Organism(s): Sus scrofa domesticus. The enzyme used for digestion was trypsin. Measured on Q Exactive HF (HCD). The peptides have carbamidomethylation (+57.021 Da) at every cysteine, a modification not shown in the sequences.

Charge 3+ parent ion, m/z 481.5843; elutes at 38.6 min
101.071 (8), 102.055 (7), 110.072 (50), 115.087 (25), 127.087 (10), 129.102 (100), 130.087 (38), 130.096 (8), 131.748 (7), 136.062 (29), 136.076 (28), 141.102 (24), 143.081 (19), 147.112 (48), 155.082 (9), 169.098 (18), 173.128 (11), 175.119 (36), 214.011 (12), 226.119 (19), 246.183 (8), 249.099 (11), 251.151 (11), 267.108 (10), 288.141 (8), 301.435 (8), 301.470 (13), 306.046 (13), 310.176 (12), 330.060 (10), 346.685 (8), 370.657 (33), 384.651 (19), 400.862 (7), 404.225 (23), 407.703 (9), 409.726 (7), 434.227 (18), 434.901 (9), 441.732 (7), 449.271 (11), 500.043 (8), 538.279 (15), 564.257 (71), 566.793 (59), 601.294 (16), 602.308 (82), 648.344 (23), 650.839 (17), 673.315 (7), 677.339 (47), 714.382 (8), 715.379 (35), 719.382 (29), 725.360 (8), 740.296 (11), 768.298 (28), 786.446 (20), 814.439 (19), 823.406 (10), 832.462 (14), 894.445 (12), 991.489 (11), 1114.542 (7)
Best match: AAPAGPPRPSSSGYK (prob. 99%)
PTMs: none
Theoretical neutral mass: 1441.7314 Da
Precursor mass error: -0.2 ppm
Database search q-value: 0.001
Precursor neutral mass: 1441.731 Da
Residues whose order the peaks leave open: P6-G13
Fragment matches: a2 = 115.087; y1-H2O = 129.102; y1-NH3 = 130.087; immonium Y = 136.076; b2 = 143.081; y1 = 147.112; int PAG = 226.119; y2 = 310.176; y13+++ = 434.227; y10++ = 538.279; y11++ = 566.793; y12++ = 602.308; y13++ = 650.839; y14-H2O++ = 677.339